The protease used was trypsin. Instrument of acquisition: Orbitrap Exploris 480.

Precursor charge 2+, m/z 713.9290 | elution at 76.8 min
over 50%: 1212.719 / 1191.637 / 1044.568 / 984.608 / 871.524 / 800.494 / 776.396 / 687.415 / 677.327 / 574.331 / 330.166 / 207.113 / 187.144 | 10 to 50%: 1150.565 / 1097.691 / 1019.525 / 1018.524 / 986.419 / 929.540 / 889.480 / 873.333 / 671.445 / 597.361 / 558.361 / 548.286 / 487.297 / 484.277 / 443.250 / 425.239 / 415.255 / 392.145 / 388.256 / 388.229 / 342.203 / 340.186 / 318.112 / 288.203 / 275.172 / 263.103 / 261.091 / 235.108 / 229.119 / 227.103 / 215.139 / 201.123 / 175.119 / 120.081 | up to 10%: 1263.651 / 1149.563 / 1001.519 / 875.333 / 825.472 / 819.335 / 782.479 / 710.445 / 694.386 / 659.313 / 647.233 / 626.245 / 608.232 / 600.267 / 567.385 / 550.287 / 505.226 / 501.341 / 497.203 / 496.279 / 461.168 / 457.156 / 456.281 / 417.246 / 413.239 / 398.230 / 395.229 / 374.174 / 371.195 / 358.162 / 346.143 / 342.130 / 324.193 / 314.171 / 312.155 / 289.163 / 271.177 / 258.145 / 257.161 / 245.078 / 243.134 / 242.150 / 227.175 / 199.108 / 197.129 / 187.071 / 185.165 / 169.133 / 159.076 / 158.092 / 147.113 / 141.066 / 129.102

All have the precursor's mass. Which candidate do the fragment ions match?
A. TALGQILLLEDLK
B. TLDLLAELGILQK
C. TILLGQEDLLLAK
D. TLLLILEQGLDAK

B

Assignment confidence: almost certain, 99%
Fragment ions: y1 147.113; y2 275.172; y3 388.256; y4 501.341; y5 558.361; y6 671.445; y7 800.494; y8 871.524; y9 984.608; y10 1097.691; y11 1212.719; b2 215.139; b3 330.166; b4 443.250; y1-H2O 129.102; y2-H2O 257.161; y2-NH3 258.145; y7-H2O 782.479; b2-H2O 197.129; b3-H2O 312.155; b4-H2O 425.239; a2 187.144; a4 415.255; int(LAE) 314.171; int(LDL) 342.203; int(AELG) 371.195; int(DLLA) 413.239